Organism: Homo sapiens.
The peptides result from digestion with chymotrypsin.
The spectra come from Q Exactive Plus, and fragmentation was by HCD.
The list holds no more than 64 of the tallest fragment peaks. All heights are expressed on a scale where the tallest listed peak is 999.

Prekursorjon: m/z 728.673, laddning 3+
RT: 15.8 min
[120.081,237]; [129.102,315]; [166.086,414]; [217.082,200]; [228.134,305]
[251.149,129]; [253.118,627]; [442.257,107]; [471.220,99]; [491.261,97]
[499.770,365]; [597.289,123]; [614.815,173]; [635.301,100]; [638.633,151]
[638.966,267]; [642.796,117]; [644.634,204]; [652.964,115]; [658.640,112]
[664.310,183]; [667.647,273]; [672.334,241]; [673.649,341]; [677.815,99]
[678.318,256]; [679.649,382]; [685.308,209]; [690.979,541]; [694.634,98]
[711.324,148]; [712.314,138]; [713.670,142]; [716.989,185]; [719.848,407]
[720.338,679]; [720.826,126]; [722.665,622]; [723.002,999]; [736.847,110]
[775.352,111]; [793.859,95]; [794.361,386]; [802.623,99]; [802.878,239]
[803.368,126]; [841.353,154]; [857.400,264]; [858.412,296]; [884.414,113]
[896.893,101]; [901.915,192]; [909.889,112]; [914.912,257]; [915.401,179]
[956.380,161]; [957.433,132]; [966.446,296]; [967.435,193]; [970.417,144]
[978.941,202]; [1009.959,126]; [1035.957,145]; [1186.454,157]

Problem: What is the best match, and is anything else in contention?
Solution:
1. INQDKRKDTEDEDKSESF, 0.99

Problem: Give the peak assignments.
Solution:
  120.081 imm(F)
  166.086 y_1
  217.082 DT internal
  228.134 b_2
  253.118 y_2
  442.257 b_7++
  471.220 b_4
  491.261 b_8-NH3++
  499.770 b_8++
  597.289 y_5
  614.815 b_10++
  652.964 y_16+++
  672.334 b_11++
  690.979 y_17+++
  712.314 y_6
  722.665 precursor-H2O+++
  723.002 precursor-NH3+++
  736.847 b_12++
  794.361 b_13++
  841.353 y_7
  857.400 y_14++
  858.412 b_14++
  901.915 b_15++
  914.912 y_15++
  956.380 y_8
  957.433 b_16-H2O++
  966.446 b_16++
  970.417 y_16-NH3++
  978.941 y_16++
  1009.959 b_17++
  1035.957 y_17++
  1186.454 y_10